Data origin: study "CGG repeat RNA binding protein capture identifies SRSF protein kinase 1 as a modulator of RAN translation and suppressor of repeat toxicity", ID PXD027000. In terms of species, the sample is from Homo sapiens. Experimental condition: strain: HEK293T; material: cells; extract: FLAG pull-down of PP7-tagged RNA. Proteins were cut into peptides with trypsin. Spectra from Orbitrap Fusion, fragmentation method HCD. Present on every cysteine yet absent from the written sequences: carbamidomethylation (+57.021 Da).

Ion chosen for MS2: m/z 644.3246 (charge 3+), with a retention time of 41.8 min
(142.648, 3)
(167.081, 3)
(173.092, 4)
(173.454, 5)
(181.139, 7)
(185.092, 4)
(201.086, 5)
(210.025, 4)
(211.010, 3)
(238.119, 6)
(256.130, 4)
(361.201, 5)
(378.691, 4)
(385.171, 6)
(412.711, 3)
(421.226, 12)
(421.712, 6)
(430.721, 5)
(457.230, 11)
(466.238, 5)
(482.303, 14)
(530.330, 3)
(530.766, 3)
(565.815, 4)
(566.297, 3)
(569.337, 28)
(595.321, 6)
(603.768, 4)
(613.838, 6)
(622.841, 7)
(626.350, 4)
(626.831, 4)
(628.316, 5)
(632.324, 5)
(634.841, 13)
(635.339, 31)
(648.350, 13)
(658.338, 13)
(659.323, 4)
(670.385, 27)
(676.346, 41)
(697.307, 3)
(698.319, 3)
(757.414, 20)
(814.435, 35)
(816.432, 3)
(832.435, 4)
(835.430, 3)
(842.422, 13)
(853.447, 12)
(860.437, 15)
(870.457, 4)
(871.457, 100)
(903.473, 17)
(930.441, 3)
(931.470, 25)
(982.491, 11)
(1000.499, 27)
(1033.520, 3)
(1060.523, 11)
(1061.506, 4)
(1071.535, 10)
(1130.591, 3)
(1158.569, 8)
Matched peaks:
y1	181.139
y4	482.303
y5	569.337
y6	670.385
y7	757.414
y8	814.435
y9	871.457
y10	1000.499
y11	1071.535
y12	1158.569
y13²⁺	628.316
b4	421.226
b7	676.346
b9	860.437
b9²⁺	430.721
b10	931.470
b10²⁺	466.238
b11	1060.523
b11²⁺	530.766
y9-H2O	853.447
y10-H2O	982.491
b7-H2O	658.338
b7-NH3	659.323
b8-NH3²⁺	378.691
b9-H2O	842.422
b9-H2O²⁺	421.712
b10-H2O²⁺	457.230
a7	648.350
a9	832.435
a10	903.473
int. PS-H2O	167.081
int. AE-CO	173.092
int. PS	185.092
int. AE	201.086
int. PGT-H2O	238.119
int. PGT	256.130
int. PSAE	385.171
Ranked matches:
1. GNSR(+6.02)PGTPSAEGGSTSSTLR(+6.02) (confidence 99%)
Elemental formula: C63[13C]12H127N27O32
Monoisotopic mass: 1929.9543 Da
Intensity explained: 79%
Protein match: General transcription factor IIF subunit 1 (GTF2F1, P35269)
Taxon: Homo sapiens
Neutral mass: 1929.952 Da
Order not fixed by the main ion series: G1-R4, P5-T7, S17-L19